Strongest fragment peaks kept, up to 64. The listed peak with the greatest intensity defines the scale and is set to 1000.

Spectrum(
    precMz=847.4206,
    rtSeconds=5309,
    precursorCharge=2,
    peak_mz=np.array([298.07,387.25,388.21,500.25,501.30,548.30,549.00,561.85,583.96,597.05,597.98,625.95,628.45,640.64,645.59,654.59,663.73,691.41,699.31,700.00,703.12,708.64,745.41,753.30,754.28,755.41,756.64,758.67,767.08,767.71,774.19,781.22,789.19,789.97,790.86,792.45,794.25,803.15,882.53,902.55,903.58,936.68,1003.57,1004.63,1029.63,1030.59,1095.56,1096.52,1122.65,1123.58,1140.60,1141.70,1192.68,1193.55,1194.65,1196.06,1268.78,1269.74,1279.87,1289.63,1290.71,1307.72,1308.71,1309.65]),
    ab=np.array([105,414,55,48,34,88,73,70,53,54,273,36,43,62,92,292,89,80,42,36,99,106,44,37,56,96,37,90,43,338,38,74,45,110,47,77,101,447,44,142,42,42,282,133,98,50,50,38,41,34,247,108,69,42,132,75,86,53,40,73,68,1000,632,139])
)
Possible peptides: {"DYFGAHTFRVLPEAA": "99%"}
Molecular formula: C79H112N20O22; Theoretical neutral mass: 1692.8260 Da; Mass error: +0.4 ppm; Cleavages seen: 13 of 14; Source protein: 6-phosphogluconate dehydrogenase, decarboxylating (SPBC660.16, P78812); Taxon: Schizosaccharomyces pombe; Neutral mass: 1692.827 Da; Stretches of unproven order: G4-A5
Peak annotations:
- 387.25: y4
- 388.21: y4 iso1
- 500.25: y5
- 548.30: b9^2
- 654.59: b11^2
- 691.41: b6
- 703.12: b12^2
- 708.64: y13^2
- 755.41: y7
- 767.71: b13^2
- 789.97: y14^2
- 792.45: b7
- 803.15: b14^2
- 902.55: y8
- 903.58: y8 iso1
- 1003.57: y9
- 1004.63: y9 iso1
- 1095.56: b9
- 1096.52: b9 iso1
- 1122.65: y10-H2O
- 1140.60: y10
- 1141.70: y10 iso1
- 1194.65: b10
- 1268.78: y12
- 1269.74: y12 iso1
- 1289.63: b11-H2O
- 1307.72: b11
- 1308.71: b11 iso1

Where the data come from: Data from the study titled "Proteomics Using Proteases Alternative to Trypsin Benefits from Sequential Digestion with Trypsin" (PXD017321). Sample organism: Schizosaccharomyces pombe OY26. Sample conditions: strain: oy26; material: whole cell lysate; extract: in-gel digest with AspN. The proteins underwent Asp-N digestion. Acquisition: CID on LTQ Orbitrap Elite. Fragments were measured at unit resolution, so match them within 0.5 m/z.